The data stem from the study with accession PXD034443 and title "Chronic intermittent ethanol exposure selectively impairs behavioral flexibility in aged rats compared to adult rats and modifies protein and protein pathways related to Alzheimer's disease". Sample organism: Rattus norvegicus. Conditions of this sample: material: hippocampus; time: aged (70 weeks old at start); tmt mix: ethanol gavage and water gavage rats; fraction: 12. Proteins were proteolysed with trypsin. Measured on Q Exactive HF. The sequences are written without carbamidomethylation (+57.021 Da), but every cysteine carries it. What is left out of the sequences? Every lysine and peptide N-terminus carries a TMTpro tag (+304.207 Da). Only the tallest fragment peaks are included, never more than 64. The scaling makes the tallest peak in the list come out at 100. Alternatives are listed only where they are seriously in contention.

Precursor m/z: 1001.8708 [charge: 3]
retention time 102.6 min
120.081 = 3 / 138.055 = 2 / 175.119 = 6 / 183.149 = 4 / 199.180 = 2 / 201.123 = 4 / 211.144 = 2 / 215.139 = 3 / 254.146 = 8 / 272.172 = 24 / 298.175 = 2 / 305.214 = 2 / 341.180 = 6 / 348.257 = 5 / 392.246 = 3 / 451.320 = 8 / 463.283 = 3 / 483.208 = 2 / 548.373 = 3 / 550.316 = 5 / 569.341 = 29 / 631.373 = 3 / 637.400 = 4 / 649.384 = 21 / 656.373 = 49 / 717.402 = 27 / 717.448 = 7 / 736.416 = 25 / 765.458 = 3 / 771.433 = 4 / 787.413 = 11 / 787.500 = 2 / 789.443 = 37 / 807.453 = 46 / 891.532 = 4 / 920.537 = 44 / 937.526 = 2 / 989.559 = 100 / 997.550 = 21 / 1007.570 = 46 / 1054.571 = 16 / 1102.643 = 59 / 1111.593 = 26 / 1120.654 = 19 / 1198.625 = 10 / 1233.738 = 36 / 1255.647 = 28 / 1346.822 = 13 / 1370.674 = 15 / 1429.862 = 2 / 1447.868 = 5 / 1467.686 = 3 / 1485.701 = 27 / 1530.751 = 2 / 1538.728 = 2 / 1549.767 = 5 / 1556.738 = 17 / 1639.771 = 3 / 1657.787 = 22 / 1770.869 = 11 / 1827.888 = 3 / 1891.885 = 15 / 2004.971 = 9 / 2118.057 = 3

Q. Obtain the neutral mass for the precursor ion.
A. 3002.591 Da, the result of (m/z minus 1.00728) times 3.

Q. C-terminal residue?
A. R, that is, arginine.

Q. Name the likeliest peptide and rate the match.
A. SASVSALSLIITADDGSGGPLMSPLSPR
Match confidence: very high

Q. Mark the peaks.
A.
m/z 175.119: y1
m/z 183.149: internal PL-CO
m/z 201.123: internal LS
m/z 211.144: internal PL
m/z 215.139: internal IT
m/z 272.172: y2
m/z 298.175: internal SPL
m/z 305.214: cleaved tag
m/z 392.246: b1
m/z 463.283: b2
m/z 550.316: b3
m/z 569.341: y5
m/z 631.373: b4-H2O
m/z 649.384: b4
m/z 656.373: y6
m/z 736.416: b5
m/z 787.413: y7
m/z 789.443: b6-H2O
m/z 807.453: b6
m/z 920.537: b7
m/z 989.559: b8-H2O
m/z 997.550: y9
m/z 1007.570: b8
m/z 1054.571: y10
m/z 1102.643: b9-H2O
m/z 1111.593: y11
m/z 1120.654: b9
m/z 1198.625: y12
m/z 1233.738: b10
m/z 1255.647: y13
m/z 1346.822: b11
m/z 1370.674: y14
m/z 1429.862: b12-H2O
m/z 1447.868: b12
m/z 1467.686: y15-H2O
m/z 1485.701: y15
m/z 1538.728: y16-H2O
m/z 1556.738: y16
m/z 1639.771: y17-H2O
m/z 1657.787: y17
m/z 1770.869: y18

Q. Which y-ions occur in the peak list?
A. y1, y2, y5, y6, y7, y9, y10, y11, y12, y13, y14, y15, y16, y17 and y18.

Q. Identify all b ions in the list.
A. b1, b2, b3, b4, b5, b6, b7, b8, b9, b10, b11 and b12.

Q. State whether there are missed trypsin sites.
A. No site was missed.

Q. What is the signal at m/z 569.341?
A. m/z 569.341 = y5; the last 5 residues (PLSPR), charge 1+.